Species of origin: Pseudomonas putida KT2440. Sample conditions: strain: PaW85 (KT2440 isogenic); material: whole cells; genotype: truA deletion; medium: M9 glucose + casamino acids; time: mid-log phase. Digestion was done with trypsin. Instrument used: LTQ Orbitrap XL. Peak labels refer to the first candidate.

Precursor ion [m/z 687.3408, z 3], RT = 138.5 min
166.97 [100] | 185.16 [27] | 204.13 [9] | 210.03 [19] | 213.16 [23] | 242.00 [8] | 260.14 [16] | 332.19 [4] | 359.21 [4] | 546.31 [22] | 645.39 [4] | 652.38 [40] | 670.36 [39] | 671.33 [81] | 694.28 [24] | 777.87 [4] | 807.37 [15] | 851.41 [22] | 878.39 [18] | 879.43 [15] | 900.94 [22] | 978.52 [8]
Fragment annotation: 204.13 (y2), 332.19 (y3), 645.39 (y6), 777.87 (y13++), 851.41 (y14++), 900.94 (y15++), 260.14 (b2), 359.21 (b3)
Interpretation: MKVFYDKDC(+57.02)DLSIIQGK
Certainty: fairly confident
Modifications: carbamidomethylation on C9; Precursor error: -5.5 ppm; Intensity explained: 16%; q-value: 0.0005; From protein: Ketol-acid reductoisomerase (NADP(+)) (ilvC, Q88DZ0); Residues: 1-17; Taxon: Pseudomonas putida; Residues whose order the peaks leave open: M1-K2, Y5-L11, S12-I14, G16-K17